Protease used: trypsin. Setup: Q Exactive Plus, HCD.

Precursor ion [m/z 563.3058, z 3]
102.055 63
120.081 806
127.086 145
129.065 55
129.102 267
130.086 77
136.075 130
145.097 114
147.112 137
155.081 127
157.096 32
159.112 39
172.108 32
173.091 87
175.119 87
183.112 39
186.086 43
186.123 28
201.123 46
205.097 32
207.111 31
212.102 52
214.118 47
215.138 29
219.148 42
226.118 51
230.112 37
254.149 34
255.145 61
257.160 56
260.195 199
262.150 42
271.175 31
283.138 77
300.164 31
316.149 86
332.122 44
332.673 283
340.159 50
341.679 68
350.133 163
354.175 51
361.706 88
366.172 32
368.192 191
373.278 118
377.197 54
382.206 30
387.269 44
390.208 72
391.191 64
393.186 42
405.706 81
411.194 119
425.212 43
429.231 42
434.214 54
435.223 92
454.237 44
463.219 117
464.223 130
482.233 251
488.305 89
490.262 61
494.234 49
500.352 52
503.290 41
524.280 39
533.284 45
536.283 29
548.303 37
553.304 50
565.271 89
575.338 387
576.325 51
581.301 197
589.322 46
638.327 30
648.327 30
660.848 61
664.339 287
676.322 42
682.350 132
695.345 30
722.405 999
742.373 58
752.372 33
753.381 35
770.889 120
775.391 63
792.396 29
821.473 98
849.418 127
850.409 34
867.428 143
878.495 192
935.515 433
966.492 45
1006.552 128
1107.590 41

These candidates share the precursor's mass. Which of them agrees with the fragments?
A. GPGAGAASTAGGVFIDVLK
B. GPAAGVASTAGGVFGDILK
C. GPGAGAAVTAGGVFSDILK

Selected: C, GPGAGAAVTAGGVFSDILK. Matching b and y ions: 8 for A, 8 for B and 23 for C.

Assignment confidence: 0.99
Assignments:
147.112 → y1
260.195 → y2
373.278 → y3
488.305 → y4
575.338 → y5
722.405 → y6
361.706 → y6++
821.473 → y7
878.495 → y8
935.515 → y9
1006.552 → y10
1107.590 → y11
155.081 → b2
212.102 → b3
283.138 → b4
340.159 → b5
411.194 → b6
482.233 → b7
581.301 → b8
682.350 → b9
753.381 → b10
867.428 → b12
966.492 → b13
129.102 → y1-H2O
130.086 → y1-NH3
393.186 → b6-H2O
464.223 → b7-H2O
664.339 → b9-H2O
792.396 → b11-H2O
849.418 → b12-H2O
127.086 → a2
255.145 → a4
454.237 → a7
553.304 → a8
129.065 → internal GA
145.097 → internal TA-CO
157.096 → internal GV
173.091 → internal TA
183.112 → internal VT-H2O
186.086 → internal GAG
201.123 → internal VT
214.118 → internal GGV
226.118 → internal PGA
230.112 → internal TAG
316.149 → internal SDI
332.122 → internal FSD-H2O
350.133 → internal FSD
354.175 → internal PGAGA
425.212 → internal PGAGAA
429.231 → internal SDIL
463.219 → internal FSDI
120.081 → imm(F)